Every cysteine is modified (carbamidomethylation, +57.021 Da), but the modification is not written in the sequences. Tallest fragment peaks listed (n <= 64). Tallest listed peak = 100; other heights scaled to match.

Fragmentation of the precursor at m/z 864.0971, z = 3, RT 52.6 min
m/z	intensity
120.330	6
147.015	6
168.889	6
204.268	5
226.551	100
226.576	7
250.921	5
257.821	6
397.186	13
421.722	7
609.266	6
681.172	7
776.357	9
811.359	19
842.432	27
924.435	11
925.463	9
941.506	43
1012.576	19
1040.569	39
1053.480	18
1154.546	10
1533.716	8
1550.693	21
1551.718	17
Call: VSERLDAAVVPANNTEITENEYR
Confidence: 90%
Modified residues: none
Intensity explained: 50%
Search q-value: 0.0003
What each peak is:
421.722,b8^2
811.359,y6
842.432,b8
924.435,y7
941.506,b9
1012.576,a10
1040.569,b10
1053.480,y8
1154.546,y9
1550.693,y13

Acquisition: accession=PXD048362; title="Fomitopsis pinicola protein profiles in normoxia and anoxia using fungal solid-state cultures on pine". The sample was sourced from Fomitopsis pinicola. Peptides were produced with trypsin as the protease. Data were collected on Orbitrap Exploris 480.